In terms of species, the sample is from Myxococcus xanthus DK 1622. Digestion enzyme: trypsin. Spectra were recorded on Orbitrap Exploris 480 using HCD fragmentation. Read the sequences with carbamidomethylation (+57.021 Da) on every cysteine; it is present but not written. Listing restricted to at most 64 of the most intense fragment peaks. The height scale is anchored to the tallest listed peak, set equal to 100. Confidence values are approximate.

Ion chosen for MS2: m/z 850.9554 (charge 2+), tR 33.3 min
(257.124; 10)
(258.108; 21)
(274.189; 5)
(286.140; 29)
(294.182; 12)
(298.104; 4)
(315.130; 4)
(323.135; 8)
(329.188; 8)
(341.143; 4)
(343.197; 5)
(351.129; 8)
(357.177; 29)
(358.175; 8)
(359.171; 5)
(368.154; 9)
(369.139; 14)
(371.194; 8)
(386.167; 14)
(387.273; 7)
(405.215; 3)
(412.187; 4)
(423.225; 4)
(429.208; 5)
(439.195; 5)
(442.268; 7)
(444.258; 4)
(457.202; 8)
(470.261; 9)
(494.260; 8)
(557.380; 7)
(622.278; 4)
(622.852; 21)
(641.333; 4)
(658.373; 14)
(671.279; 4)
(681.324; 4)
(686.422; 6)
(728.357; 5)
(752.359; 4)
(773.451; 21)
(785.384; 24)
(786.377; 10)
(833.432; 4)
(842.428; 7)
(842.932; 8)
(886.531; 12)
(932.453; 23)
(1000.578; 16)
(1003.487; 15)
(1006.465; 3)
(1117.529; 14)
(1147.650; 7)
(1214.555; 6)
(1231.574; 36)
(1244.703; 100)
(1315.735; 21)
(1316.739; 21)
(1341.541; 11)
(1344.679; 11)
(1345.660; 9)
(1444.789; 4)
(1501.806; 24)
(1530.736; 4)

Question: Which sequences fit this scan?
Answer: {"AQGEAPFNLSEGLLVR": "very strong, 99%"}

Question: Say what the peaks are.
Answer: {"274.189": "y2 +VR", "387.273": "y3 +L", "557.380": "y5 +GL", "686.422": "y6 +E", "773.451": "y7 +S", "886.531": "y8 +L", "1000.578": "y9 +N", "1147.650": "y10 +F", "1244.703": "y11 +P", "622.852": "y11²⁺", "1315.735": "y12 +A", "658.373": "y12²⁺", "1444.789": "y13 +E", "1501.806": "y14 +G", "257.124": "b3 +AQG", "386.167": "b4 +E", "457.202": "b5 +A", "368.154": "b4-H2O", "369.139": "b4-NH3", "439.195": "b5-H2O", "358.175": "a4", "429.208": "a5", "842.428": "p-NH3²⁺", "258.108": "int GEA", "315.130": "int QGE", "359.171": "int PFN", "842.932": "p-NH3²⁺ M+1", "1316.739": "y12 M+1"}

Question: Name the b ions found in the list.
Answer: b3, b4 and b5.

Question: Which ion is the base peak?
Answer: The ion y11 gives the peak at m/z 1244.703; it corresponds to the last 11 residues (PFNLSEGLLVR), charge 1+.

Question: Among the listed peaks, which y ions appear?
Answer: y2, y3, y5, y6, y7, y8, y9, y10, y11, y12, y13 and y14.